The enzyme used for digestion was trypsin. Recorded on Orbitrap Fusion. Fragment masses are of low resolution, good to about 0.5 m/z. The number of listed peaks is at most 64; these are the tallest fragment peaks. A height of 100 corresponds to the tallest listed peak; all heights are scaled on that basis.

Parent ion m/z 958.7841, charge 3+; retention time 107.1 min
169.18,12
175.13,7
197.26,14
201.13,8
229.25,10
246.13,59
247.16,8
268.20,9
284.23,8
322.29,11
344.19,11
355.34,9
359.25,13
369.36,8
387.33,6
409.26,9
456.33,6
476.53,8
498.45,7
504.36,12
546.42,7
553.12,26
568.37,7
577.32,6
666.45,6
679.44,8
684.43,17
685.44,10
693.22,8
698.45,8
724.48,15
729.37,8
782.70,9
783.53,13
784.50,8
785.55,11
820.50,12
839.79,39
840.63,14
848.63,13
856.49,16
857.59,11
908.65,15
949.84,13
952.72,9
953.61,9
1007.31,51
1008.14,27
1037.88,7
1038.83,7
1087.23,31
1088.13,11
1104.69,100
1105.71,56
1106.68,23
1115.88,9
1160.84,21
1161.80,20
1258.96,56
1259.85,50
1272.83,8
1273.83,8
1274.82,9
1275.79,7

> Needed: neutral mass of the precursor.
2873.330 Da, where the mass equals 3 times (m/z − 1.00728).

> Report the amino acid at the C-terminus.
R = arginine.

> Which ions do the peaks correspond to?
y1 +R at 175.13 | y2 +F at 322.29 | y3 +S at 409.26 | y4 +H at 546.42 | y6 +YF at 856.49 | y10 at 1272.83 | y18²⁺ at 1007.31 | y19²⁺ +C(cam) at 1087.23 | y20²⁺ +F at 1160.84 | y22²⁺ +PV at 1258.96 | y22³⁺ at 839.79 | b2 +MN at 246.13 | b3 +I at 359.25 | b4 +P at 456.33 | b6-H2O at 684.43 | y6 13C at 857.59

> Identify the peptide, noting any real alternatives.
- MNIPVFC(cam)PGLTDGSLGDMLYFHSFR (prob. 99%)

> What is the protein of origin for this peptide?
Deoxyhypusine synthase (DHS, Q9FI94), residues 226 to 250; the same sequence is also encoded elsewhere (other genes: 2).

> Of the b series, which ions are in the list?
b2, b3 and b4.

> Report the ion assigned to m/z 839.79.
At m/z 839.79: y22³⁺, corresponding to the last 22 residues (PVFCPGLTDGSLGDMLYFHSFR), charge 3+.

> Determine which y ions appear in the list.
y1, y2, y3, y4, y6, y10, y18, y19, y20 and y22.